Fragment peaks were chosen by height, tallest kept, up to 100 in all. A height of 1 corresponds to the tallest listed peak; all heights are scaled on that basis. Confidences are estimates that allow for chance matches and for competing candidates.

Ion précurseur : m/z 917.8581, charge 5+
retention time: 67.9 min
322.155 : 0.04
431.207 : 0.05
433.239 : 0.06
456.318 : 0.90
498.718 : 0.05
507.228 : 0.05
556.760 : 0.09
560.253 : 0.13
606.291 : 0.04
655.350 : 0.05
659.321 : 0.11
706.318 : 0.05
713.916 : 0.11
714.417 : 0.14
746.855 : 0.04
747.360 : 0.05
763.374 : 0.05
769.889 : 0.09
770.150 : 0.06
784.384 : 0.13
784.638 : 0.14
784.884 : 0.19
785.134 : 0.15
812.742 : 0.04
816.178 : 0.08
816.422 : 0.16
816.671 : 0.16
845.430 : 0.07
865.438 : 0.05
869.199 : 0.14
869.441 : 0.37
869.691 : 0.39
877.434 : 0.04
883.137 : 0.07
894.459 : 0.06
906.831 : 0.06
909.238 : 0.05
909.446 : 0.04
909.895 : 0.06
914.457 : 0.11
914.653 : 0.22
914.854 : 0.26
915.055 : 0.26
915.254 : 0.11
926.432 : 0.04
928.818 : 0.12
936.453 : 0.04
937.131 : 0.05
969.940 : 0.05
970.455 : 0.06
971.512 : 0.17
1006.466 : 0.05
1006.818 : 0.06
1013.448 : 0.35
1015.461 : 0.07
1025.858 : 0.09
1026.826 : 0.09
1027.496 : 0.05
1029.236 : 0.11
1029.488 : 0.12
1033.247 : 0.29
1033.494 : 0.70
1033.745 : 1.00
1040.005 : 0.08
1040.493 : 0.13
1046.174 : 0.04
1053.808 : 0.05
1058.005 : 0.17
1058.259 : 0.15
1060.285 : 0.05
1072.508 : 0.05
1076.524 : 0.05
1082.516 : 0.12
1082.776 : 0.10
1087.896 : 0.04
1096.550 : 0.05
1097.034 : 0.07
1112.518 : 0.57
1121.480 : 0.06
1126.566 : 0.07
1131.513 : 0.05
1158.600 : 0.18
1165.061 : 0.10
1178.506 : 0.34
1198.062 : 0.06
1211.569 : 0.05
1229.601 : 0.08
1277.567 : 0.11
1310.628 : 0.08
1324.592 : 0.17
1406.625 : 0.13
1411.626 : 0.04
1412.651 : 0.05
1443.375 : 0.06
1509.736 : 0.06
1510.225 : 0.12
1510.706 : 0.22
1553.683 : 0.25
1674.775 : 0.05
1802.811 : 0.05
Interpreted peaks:
* 322.16 = a_2
* 456.32 = y_4
* 498.72 = b_7-NH3²⁺
* 507.23 = b_7²⁺
* 556.76 = b_8²⁺
* 706.32 = b_11²⁺
* 713.92 = y_13²⁺
* 714.42 = y_13²⁺ 13C
* 746.86 = b_12-H2O²⁺
* 747.36 = b_12-H2O²⁺ 13C
* 845.43 = y_22³⁺
* 883.14 = y_23³⁺
* 914.46 = precursor-NH3⁵⁺
* 914.65 = precursor-NH3⁵⁺ 13C
* 914.85 = precursor-NH3⁵⁺ 13C2
* 915.06 = precursor-NH3⁵⁺ 13C3
* 928.82 = y_24³⁺
* 969.94 = b_15²⁺
* 971.51 = y_25³⁺
* 1013.45 = b_7
* 1015.46 = b_24³⁺
* 1025.86 = y_26³⁺
* 1053.81 = b_25³⁺
* 1087.90 = y_28³⁺
* 1112.52 = b_8
* 1158.60 = y_30³⁺
* 1324.59 = b_10
* 1411.63 = b_11
* 1510.71 = b_12
Sequence: WYYRQSEVPDSVYQHLVQDRHNENDSGRELVITDPVIK - 90%
PTMs: none | Chemical formula: C202H306N58O65 | Backbone bonds with an ion: 12 of 37 | Protein match: Arginine-glutamic acid dipeptide repeats protein (RERE, Q9P2R6) | Position in protein: 186-223 | Taxon: Homo sapiens | Precursor neutral mass: 4584.254 Da

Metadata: Source organism: Homo sapiens. Recorded for this sample: strain: U2OS; treatment: untreated; time: 0 h; extract: His10-SUMO-2 conjugate purification (denaturing). Enzyme: trypsin. Method used for fragmentation: HCD.